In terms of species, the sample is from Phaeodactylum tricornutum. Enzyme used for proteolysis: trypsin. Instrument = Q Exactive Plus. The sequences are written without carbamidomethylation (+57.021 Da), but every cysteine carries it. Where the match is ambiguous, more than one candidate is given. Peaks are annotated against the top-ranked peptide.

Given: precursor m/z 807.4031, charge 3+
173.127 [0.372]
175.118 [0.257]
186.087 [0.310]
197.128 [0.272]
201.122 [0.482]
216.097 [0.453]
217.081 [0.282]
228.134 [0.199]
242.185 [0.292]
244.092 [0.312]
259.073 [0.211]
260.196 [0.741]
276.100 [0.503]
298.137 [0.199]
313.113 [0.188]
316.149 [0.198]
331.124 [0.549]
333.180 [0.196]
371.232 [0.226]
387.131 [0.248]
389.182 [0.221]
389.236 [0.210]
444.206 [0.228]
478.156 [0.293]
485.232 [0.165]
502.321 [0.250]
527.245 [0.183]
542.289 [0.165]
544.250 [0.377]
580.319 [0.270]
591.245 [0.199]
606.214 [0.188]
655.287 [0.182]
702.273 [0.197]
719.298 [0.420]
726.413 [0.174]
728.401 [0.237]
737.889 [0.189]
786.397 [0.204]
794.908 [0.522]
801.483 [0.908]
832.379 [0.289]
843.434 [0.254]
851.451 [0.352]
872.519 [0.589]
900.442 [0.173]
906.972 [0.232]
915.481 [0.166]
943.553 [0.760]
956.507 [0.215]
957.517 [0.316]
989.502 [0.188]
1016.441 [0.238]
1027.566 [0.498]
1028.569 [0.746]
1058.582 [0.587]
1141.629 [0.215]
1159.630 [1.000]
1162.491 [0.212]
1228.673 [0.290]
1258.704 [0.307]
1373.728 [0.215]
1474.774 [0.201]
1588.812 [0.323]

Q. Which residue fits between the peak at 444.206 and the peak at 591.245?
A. Spacing 147.039 -> methionine (M) with oxidation, residue mass 147.035.

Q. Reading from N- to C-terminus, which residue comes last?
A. K, that is, lysine.

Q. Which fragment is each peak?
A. [(173.127, "a2"), (201.122, "b2"), (216.097, "int(NT)"), (217.081, "int(TD)"), (228.134, "int(IN)"), (242.185, "y2-H2O"), (244.092, "int(DQ)"), (260.196, "y2"), (276.100, "int(QM(ox))"), (298.137, "b3-H2O"), (313.113, "int(SDQ-H2O)"), (316.149, "b3"), (331.124, "int(SDQ)"), (371.232, "y3-H2O"), (389.182, "int(M(ox)QI)"), (389.236, "y3"), (444.206, "b4"), (478.156, "int(SDQM(ox))"), (502.321, "y4"), (527.245, "b5-CH4SO"), (580.319, "y11^2"), (591.245, "b5"), (702.273, "b6-NH3"), (719.298, "b6"), (737.889, "y14^2"), (786.397, "y15-NH3^2"), (794.908, "y15^2"), (801.483, "y7"), (832.379, "b7"), (851.451, "y16^2"), (872.519, "y8"), (906.972, "y17-NH3^2"), (915.481, "y17^2"), (943.553, "y9"), (1058.582, "y10"), (1141.629, "y11-H2O"), (1159.630, "y11"), (1162.491, "b10"), (1258.704, "y12"), (1373.728, "y13"), (1474.774, "y14"), (1588.812, "y15")]

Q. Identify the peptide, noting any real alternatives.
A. ISDQM(ox)QINTDVTDAAGNKIEIK
Certainty: 99%

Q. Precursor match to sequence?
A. Calc. m/z 807.4040, error -1.1 ppm.

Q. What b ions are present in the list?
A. b2, b3, b4, b5, b6, b7 and b10.

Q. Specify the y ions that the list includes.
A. y2, y3, y4, y7, y8, y9, y10, y11, y12, y13, y14, y15, y16 and y17.

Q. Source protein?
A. ABC transporter domain-containing protein (PHATRDRAFT_27838, B7G0T6), residues 977 to 998.